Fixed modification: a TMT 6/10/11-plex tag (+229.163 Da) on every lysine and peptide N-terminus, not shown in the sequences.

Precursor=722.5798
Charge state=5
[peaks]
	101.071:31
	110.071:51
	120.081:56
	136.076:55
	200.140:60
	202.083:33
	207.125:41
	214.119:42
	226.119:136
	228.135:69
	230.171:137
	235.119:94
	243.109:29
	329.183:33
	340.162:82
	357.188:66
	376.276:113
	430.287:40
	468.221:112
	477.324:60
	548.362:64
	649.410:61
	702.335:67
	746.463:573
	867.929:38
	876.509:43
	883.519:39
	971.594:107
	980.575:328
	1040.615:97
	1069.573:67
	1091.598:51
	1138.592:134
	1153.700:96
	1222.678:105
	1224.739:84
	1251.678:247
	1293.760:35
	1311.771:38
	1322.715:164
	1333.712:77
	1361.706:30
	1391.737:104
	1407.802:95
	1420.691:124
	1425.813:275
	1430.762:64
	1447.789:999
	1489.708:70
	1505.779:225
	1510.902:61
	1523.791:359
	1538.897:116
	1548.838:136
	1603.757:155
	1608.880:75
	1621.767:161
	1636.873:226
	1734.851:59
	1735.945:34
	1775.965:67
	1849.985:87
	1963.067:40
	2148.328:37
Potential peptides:
* SIS[Phospho]KDS[Phospho]LASNIVNLTPQNQPHPTATK: 90%
* S[Phospho]ISKDS[Phospho]LASNIVNLTPQNQPHPTATK: 10%
Modifications: phosphorylation on S3 and phosphorylation on S6
Error: +0.1 ppm
Share of listed intensity explained: 79%
Bonds covered: 16 of 25
From protein: Calmodulin-regulated spectrin-associated protein 1 (CAMSAP1, Q5T5Y3)
Residues the ladder does not order: S1-I2, S3-D5, S6-A8, S9-N10, N13-L14, P16-Q17, N18-Q19
Peak annotations for the first candidate: 101.071: imm. Q | 110.071: imm. H | 200.140: internal NI-CO | 202.083: internal SN | 207.125: internal PH-CO | 214.119: internal VN | 226.119: internal PQ | 228.135: internal NI | 230.171: tag ion | 235.119: internal PH | 243.109: internal QN | 329.183: internal NLT | 340.162: internal PQN | 376.276: y1 | 430.287: b2 | 468.221: internal PQNQ | 477.324: y2 | 548.362: y3 | 649.410: y4 | 702.335: b8-NH3^2 | 746.463: y5 | 867.929: b11^2 | 883.519: y6 | 971.594: b5-H3PO4 | 980.575: y7 | 1069.573: b5 | 1091.598: y8-NH3 | 1138.592: b6-H3PO4 | 1222.678: y9 | 1251.678: b7-H3PO4 | 1322.715: b8-H3PO4 | 1333.712: y10-NH3 | 1420.691: b8 | 1430.762: y11-NH3 | 1447.789: y11 | 1489.708: b9-H2O | 1523.791: b10-H3PO4 | 1548.838: y12 | 1603.757: b10-H2O | 1621.767: b10 | 1636.873: b11-H3PO4 | 1734.851: b11 | 1735.945: b12-H3PO4 | 1775.965: y14 | 1849.985: b13-H3PO4 | 1963.067: b14-H3PO4

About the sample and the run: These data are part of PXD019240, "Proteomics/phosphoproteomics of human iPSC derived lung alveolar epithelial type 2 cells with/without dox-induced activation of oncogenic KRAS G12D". Sample organism: Homo sapiens. Experimental condition: strain: iPSC line with NKX2-1 GFP and SFTPC tdTomato reporters; material: iPSC-derived alveolar epithelial type 2 cells; genotype: doxycycline-inducible KRAS G12D in AAVS1; extract: phosphopeptide enrichment; tmt mix: doxycycline vs vehicle. Peptides were produced with trypsin as the protease. The mass spectrometer used for acquisition was Q Exactive HF-X. Fragments with a clear isotope pattern were recalculated as singly charged ions.